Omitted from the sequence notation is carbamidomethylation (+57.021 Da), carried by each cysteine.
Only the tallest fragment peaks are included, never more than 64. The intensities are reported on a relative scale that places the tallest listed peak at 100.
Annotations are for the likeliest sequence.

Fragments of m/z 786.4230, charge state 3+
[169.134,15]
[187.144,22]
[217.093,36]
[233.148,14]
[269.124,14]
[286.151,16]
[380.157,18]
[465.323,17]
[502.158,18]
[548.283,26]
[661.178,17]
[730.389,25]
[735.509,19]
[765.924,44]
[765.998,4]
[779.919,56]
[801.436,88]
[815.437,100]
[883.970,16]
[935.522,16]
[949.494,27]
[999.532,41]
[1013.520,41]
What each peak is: 233.148 y2 | 269.124 int(PGN) | 548.283 b9^2 | 730.389 b13^2 | 779.919 b14^2 | 815.437 b15^2 | 883.970 b17-NH3^2 | 949.494 b18^2 | 1013.520 b19^2
Best candidate: LGRFCGTFRPAPVVAPGNQVTL (90%)
Modified residues: only the fixed ones | Formula: C106H169N31O28S | Theoretical neutral mass: 2356.2474 Da | Share of listed intensity explained: 46% | Bond coverage: 7 of 21 | Precursor neutral mass: 2356.247 Da | Residues whose order the peaks leave open: L1-R9, P10-V13, P16-N18, T21-L22

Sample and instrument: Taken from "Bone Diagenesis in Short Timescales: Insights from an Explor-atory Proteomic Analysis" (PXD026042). Organism: Rattus rattus. The sample: material: limb bone; extract: acid-insoluble guanidine hydrochloride extract. Protease: trypsin. Spectra were acquired on Q Exactive HF.